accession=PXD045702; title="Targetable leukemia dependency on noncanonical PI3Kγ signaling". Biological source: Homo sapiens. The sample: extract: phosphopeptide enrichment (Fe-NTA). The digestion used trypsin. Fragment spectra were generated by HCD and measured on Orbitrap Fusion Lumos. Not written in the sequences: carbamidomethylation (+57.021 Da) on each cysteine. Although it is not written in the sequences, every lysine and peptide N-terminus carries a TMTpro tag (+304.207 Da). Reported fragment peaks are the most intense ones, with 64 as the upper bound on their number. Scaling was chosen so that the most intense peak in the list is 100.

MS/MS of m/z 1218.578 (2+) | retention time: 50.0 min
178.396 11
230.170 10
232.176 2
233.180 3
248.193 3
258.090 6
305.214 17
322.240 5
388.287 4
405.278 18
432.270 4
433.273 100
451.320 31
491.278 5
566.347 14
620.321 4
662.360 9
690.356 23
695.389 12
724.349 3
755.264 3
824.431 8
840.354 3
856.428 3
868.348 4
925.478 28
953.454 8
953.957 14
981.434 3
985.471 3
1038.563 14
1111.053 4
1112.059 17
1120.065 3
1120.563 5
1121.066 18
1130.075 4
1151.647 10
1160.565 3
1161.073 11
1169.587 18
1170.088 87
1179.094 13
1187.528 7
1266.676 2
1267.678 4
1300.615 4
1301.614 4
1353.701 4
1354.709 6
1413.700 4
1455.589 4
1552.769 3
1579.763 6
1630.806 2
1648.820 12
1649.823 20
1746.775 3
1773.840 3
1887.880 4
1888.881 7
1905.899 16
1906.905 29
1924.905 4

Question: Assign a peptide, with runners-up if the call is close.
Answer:
* QPCPS[+79.9663]ESDIITEEDK (confidence 95%)

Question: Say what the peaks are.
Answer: b(1)+ = 433.273 | y(1)+ = 451.320 | y(14)-H3PO4+ iso1 = 1906.905 | y(5)+ = 925.478 | b(3)+ = 690.356 | y(12)-H3PO4+ iso1 = 1649.823 | a(1)+ = 405.278 | prec-H3PO4++ = 1169.587 | cleaved tag = 305.214 | y(14)-H3PO4+ = 1905.899 | y(2)+ = 566.347 | y(6)+ = 1038.563 | y(14)-H3PO4++ iso1 = 953.957 | y(12)-H3PO4+ = 1648.820 | y(3)+ = 695.389 | y(7)+ = 1151.647 | a(3)+ = 662.360 | y(14)-H3PO4++ = 953.454 | y(4)+ = 824.431 | b(8)-H3PO4+ = 1187.528 | int(PC) = 258.090 | y(9)+ iso1 = 1354.709 | y(9)+ = 1353.701 | b(10)-H3PO4+ = 1413.700 | b(9)-H3PO4+ iso1 = 1301.614 | b(9)-H3PO4+ = 1300.615 | b(6)-H3PO4+ = 985.471 | b(5)-H3PO4+ = 856.428 | y(8)+ = 1266.676

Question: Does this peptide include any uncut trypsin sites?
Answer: There are none.